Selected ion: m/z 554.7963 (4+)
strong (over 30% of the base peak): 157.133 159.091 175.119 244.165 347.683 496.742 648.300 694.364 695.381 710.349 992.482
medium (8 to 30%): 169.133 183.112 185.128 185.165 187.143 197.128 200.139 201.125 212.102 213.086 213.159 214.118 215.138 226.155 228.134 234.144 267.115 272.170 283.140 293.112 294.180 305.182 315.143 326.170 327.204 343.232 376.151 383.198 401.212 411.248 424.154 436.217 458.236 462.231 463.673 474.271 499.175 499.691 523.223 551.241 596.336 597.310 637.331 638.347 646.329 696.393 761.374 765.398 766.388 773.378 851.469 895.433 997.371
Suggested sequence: IVNISSVVGAIGNPGQGNYAASK
Match confidence: good
Protein: 3-oxoacyl-[acyl-carrier-protein] reductase (fabG, Q5LR56); Location: 134-156; Taxon: Ruegeria pomeroyi; Measured neutral mass: 2215.156 Da; Order not fixed by the main ion series: I1-V2, I4-N13, G15-Q16, G17-A20, S22-K23
Fragment assignments:
mz,ion
185.165,a2
213.159,b2
234.144,y2
305.182,y3
327.204,b3
496.742,y10²⁺
596.336,b6-H2O
696.393,b7-NH3
710.349,y7
895.433,y9
992.482,y10

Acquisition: Species in the dataset: Alteromonas macleodii and Ruegeria pomeroyi DSS-3. Experimental condition: strain: DSS-3; material: cells; medium: acetate. Proteolytic enzyme: trypsin. The experiment used Orbitrap Fusion as its mass spectrometer.